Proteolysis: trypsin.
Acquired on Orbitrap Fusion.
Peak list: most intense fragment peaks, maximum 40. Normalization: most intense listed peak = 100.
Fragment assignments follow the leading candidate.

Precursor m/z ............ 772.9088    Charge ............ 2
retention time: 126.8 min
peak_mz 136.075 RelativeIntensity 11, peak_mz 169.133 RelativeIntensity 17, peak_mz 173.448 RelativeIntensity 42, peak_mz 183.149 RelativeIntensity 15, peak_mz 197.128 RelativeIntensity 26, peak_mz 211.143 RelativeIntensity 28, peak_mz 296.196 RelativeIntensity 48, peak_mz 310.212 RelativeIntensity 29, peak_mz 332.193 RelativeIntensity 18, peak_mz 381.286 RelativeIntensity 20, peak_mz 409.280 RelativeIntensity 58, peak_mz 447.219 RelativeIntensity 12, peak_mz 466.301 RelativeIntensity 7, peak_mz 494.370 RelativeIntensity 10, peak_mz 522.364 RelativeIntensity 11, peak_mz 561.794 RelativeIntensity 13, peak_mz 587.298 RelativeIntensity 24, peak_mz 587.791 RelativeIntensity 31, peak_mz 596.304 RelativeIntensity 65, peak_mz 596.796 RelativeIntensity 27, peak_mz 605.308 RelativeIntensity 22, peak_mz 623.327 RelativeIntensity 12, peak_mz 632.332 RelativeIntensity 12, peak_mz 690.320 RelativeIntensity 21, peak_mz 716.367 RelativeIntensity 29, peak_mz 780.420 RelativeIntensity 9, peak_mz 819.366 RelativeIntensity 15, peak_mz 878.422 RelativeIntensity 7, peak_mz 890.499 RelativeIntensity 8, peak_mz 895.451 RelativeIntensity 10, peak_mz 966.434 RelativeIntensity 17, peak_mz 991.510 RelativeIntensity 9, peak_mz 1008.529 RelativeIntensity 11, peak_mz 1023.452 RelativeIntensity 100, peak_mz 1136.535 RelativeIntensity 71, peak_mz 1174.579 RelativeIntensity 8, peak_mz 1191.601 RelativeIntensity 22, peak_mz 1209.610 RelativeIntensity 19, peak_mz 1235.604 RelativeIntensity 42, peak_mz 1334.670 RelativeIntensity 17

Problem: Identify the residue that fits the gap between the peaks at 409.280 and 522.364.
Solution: The residue matching the gap of 113.084 is leucine or isoleucine (L/I), residue mass 113.084.

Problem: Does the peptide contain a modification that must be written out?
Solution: No, there is none to report.

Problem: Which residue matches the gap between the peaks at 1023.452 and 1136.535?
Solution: Between the peaks lies a gap of 113.083, matching leucine or isoleucine (L/I), for which the residue mass is 113.084.

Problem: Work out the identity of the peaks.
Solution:
332.193  y4
447.219  y5
690.320  y7
819.366  y8
966.434  y9
1023.452  y10
1136.535  y11
1235.604  y12
1334.670  y13
716.367  y14^2
211.143  b2
310.212  b3
409.280  b4
522.364  b5
183.149  a2
381.286  a4
494.370  a5
169.133  internal PV-CO
197.128  internal PV
296.196  internal PVV
466.301  internal PVVIG

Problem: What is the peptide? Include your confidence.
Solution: IPVVIGFEGWDAGGK
Reliability: 99%
Other candidates: none found

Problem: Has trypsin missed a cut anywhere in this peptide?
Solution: None were missed.

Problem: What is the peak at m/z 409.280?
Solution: m/z 409.280, ion b4, the first 4 residues (IPVV), charge 1+.

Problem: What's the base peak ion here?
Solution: The ion y10 accounts for m/z 1023.452: the last 10 residues (GFEGWDAGGK), charge 1+.

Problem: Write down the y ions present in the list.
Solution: y4, y5, y7, y8, y9, y10, y11, y12, y13 and y14.